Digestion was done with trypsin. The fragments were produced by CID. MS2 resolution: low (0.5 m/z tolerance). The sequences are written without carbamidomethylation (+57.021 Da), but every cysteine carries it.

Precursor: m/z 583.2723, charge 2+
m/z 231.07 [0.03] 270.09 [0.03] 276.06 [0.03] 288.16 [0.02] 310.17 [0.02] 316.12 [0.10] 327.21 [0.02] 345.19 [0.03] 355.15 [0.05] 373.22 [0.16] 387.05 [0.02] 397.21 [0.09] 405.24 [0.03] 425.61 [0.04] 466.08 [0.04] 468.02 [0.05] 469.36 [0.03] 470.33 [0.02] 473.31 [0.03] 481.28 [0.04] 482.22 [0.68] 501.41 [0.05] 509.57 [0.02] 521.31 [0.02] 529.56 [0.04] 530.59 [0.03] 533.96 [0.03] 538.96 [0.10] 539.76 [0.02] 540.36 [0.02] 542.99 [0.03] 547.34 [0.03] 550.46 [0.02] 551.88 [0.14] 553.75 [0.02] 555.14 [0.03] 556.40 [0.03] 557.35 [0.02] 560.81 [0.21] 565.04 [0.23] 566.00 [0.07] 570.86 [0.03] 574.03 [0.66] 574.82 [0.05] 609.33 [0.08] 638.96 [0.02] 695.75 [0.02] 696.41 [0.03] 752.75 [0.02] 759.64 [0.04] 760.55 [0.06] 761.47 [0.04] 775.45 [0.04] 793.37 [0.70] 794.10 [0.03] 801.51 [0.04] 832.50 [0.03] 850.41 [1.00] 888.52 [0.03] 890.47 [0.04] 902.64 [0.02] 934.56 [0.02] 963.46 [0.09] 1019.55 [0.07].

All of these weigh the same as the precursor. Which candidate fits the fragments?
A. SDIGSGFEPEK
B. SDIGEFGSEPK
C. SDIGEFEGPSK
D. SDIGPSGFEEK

Pick D, SDIGPSGFEEK. The b and y ion matches total 12 for A, 10 for B, 10 for C and 19 for D.

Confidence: 0.99
Ion assignments:
ion	m/z
y(3)	405.24
y(5)	609.33
y(6)	696.41
y(7)	793.37
y(7)++	397.21
y(8)	850.41
y(9)	963.46
y(9)++	482.22
b(3)	316.12
b(4)	373.22
b(9)	890.47
b(10)	1019.55
y(7)-H2O	775.45
b(4)-H2O	355.15
a(3)	288.16
a(4)	345.19
parent-H2O++	574.03